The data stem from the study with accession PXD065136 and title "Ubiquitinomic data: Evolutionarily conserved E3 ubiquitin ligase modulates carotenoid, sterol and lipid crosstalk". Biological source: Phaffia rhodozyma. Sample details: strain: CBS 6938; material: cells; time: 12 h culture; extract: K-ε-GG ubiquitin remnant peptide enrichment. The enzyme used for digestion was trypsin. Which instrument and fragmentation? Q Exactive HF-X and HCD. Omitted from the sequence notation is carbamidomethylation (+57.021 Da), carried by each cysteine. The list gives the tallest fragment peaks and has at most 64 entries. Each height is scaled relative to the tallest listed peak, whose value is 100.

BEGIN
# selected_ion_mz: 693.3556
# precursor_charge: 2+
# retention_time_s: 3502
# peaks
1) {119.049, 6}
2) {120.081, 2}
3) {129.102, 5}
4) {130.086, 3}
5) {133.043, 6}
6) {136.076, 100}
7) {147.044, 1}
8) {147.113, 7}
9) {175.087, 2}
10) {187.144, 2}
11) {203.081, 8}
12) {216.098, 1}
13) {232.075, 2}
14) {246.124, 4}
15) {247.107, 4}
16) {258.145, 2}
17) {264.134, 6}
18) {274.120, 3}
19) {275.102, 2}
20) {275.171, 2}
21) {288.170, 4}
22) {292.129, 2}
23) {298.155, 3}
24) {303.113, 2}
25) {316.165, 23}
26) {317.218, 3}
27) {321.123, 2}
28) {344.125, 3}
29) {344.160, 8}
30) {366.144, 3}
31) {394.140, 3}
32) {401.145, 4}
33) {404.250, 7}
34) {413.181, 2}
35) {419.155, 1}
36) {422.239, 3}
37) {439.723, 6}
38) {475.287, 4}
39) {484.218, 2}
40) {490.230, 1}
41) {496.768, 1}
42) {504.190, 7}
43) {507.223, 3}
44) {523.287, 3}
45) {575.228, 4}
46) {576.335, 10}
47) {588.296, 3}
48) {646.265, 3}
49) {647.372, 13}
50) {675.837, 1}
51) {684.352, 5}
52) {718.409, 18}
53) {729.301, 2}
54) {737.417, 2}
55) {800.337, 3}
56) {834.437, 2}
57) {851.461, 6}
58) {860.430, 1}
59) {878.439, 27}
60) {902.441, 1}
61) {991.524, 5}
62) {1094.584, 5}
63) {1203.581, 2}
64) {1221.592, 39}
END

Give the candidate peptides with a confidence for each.
QYSGVNTLTFQK - 99%

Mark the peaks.
ion	m/z
imm F	120.08
y1-H2O	129.10
y1-NH3	130.09
imm Y	136.08
y1	147.11
internal-NT	216.10
y2-NH3	258.15
a2	264.13
b2-H2O	274.12
b2-NH3	275.10
y2	275.17
b2	292.13
b4-NH3	419.16
y3	422.24
y4	523.29
precursor-H2O++	684.35
y6	737.42
y7-NH3	834.44
y7	851.46
y10	1094.58
b11-H2O	1221.59